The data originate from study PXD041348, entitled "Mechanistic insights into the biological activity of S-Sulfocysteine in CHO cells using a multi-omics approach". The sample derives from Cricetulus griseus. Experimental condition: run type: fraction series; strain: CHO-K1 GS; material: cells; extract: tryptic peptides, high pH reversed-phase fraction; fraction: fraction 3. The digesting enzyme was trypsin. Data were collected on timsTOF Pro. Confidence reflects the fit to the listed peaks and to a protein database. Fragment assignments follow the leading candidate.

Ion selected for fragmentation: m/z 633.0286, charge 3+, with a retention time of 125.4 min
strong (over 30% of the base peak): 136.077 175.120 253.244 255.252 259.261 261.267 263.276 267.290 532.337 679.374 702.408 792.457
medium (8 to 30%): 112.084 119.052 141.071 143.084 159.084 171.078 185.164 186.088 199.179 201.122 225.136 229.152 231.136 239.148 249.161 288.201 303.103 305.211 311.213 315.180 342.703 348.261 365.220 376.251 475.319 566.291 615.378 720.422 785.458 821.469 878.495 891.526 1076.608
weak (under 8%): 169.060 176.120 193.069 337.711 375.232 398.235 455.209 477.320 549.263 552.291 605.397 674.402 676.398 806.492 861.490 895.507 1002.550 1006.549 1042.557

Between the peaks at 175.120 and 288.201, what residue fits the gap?
It works out to 113.081, which fits leucine or isoleucine (L/I) (residue mass 113.084).

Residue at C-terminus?
R, that is, arginine.

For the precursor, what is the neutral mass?
(m/z − 1.00728) × 3 = 1896.064 Da.

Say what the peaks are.
175.120,y1
288.201,y2
566.291,y4
679.374,y5
792.457,y6
891.526,y7
1076.608,y9
376.251,b1
475.319,b2
532.337,b3
720.422,b5
821.469,b6
878.495,b7
1006.549,b8
549.263,y4-17
1002.550,y8-17
615.378,b4-18
702.408,b5-18
348.261,a1
136.077,Imm-Y

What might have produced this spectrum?
1. [TMTpro]-AVGTSTGQVLLYDLR - 99%

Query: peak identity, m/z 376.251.
The signal at m/z 376.251 corresponds to b1, namely the first residue (A), charge 1+.

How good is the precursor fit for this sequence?
m/z (calc) = 633.0286; error = -0.1 ppm.